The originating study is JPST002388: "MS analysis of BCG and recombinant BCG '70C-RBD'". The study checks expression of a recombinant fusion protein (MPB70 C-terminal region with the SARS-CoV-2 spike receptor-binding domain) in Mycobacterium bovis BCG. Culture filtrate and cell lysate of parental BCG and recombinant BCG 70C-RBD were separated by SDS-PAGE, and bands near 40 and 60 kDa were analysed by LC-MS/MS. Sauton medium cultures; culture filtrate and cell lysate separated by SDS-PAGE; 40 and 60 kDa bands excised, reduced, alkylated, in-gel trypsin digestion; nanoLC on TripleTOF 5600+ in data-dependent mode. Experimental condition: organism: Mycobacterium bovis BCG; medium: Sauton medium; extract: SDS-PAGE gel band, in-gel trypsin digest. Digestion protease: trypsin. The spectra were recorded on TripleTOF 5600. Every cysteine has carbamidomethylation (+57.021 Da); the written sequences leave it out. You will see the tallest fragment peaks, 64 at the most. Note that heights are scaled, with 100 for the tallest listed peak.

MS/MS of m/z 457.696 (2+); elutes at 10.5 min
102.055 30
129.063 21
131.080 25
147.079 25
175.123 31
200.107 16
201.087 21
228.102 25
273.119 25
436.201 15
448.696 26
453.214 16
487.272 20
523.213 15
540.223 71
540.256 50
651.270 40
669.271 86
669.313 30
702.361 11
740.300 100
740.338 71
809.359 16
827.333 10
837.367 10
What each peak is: y1 +R = 175.123; y3 +YD = 453.214; y4 +S = 540.256; y5 +E = 669.271; y6 +A = 740.338; y7 +S = 827.333; b7 = 740.300; y2-NH3 = 273.119; y3-NH3 = 436.201; y4-NH3 = 523.213; y5-H2O = 651.270; y7-H2O = 809.359; b3-H2O = 228.102; a2 = 147.079; precursor-H2O 2+ = 448.696; immonium E = 102.055
Sequence: SSAESYDR
Certainty: 99%
PTMs: none
Formula: C36H55N11O17
Share of listed intensity explained: 72%
Cleavages seen: 6 of 7
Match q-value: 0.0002
Residues the ladder does not order: Y6-D7